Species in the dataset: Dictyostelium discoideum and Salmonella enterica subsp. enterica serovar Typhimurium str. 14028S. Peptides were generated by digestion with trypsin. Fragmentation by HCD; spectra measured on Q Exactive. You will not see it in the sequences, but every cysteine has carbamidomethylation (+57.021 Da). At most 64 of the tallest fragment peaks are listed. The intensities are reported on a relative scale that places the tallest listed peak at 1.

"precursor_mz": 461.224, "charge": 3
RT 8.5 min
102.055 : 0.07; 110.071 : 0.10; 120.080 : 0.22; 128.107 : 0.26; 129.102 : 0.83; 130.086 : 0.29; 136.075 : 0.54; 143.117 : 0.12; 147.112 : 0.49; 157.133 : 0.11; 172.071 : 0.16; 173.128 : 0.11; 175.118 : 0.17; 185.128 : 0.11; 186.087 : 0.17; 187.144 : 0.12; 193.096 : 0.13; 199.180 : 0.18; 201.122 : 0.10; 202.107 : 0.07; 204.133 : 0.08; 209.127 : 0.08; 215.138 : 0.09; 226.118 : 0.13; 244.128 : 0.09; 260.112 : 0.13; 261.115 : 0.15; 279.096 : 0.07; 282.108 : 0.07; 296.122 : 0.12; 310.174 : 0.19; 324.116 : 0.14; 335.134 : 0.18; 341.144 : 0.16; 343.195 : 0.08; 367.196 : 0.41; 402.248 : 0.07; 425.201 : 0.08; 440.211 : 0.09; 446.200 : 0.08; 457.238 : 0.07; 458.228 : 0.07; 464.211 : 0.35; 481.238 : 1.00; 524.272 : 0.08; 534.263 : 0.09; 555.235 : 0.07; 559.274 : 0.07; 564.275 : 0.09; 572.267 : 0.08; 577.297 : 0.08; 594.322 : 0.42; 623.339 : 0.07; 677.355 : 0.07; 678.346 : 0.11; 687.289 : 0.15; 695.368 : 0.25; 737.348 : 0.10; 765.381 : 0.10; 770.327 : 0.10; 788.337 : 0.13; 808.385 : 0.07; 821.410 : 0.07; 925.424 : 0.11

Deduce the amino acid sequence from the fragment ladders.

A neutral mass of 1380.650 Da follows from the precursor at m/z 461.224 with charge 3+.

The y-ion series, read from the C-terminus, with a start of 19.018 (water plus a proton):
y1 147.112: +128.094 = K
y2 310.174: +163.062 = Y
y3 367.196: +57.022 = G
y4 481.238: +114.042 = N
y5 594.322: +113.084 = L/I
y6 695.368: +101.046 = T
y8 925.424: +230.056 = maybe D + D
Subtract the last y ion from the whole peptide (MH+): 456.23 = residues not identified by this step

b ladder from the N-terminus, baseline proton = 1.007:
b 457.238: +456.231 = residues not identified by this step
b 572.267: +115.029 = D
b 687.289: +115.022 = D
b 788.337: +101.048 = T

These singly charged ions give only part of the sequence: [gap 456.231]DDTLNGYK. I and L are not distinguished.

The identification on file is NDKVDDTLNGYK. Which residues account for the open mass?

The gap of 456.231 is NDKV, calculated 456.233.
Calculated mass 1380.652 Da; observed 1380.650 Da.

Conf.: 0.99
Peak assignments: 147.112 y1 +K, 310.174 y2 +Y, 367.196 y3 +G, 481.238 y4 +N, 594.322 y5 +L, 695.368 y6 +T, 925.424 y8 +DD, 457.238 b4, 572.267 b5 +D, 687.289 b6 +D, 788.337 b7 +T, 129.102 y1-H2O, 130.086 y1-NH3, 464.211 y4-NH3, 577.297 y5-NH3, 677.355 y6-H2O, 678.346 y6-NH3, 341.144 b3-NH3, 440.211 b4-NH3, 555.235 b5-NH3, 770.327 b7-H2O, 172.071 int. NG, 187.144 int. TL-CO, 215.138 int. TL, 244.128 int. DK, 335.134 int. NGY, 343.195 int. DKV, 136.075 imm Y